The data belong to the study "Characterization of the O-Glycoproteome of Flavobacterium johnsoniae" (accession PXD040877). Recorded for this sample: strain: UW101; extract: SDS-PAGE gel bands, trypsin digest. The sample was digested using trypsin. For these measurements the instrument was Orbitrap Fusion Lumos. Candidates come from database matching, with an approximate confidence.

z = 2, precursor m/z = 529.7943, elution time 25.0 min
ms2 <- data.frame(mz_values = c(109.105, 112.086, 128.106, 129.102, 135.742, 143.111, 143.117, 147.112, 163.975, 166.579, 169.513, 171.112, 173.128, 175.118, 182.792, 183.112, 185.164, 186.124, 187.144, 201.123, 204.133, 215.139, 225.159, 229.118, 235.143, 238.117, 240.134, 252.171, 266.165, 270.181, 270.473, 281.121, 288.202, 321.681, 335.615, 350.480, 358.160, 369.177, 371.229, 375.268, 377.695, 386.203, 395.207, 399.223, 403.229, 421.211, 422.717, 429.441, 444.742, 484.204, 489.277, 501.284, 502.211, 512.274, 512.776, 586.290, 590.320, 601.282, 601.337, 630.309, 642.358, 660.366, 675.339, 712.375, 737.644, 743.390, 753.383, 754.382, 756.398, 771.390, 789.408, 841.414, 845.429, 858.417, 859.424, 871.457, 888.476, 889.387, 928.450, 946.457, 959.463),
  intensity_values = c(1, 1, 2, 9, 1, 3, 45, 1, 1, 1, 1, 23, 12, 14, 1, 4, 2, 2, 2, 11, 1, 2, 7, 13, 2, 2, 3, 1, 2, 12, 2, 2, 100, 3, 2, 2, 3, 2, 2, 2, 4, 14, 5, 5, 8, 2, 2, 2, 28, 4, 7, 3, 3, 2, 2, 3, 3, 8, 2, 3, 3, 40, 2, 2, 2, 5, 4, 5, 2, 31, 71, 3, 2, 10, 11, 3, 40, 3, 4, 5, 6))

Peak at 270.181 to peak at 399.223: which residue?
The match is glutamate (E): gap 129.042, residue mass 129.043.

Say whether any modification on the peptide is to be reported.
No, none to report.

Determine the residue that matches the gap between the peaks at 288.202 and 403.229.
The separation is 115.027, consistent with aspartate (D) at residue mass 115.027.

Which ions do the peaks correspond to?
175.118 [y1]; 288.202 [y2]; 403.229 [y3]; 266.165 [y4²⁺]; 660.366 [y5]; 789.408 [y6]; 395.207 [y6²⁺]; 888.476 [y7]; 444.742 [y7²⁺]; 501.284 [y8²⁺]; 171.112 [b2]; 270.181 [b3]; 399.223 [b4]; 771.390 [b7]; 642.358 [y5-H2O]; 321.681 [y5-H2O²⁺]; 871.457 [y7-NH3]; 252.171 [b3-H2O]; 753.383 [b7-H2O]; 143.117 [a2]; 371.229 [a4]; 743.390 [a7]; 201.123 [VE-CO internal]; 229.118 [VE internal]; 358.160 [VEE internal]; 502.211 [EEKD internal]; 112.086 [imm. R-NH3]

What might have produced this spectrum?
GLVEEKDLR
Confidence in the match: 99%
Also possible: -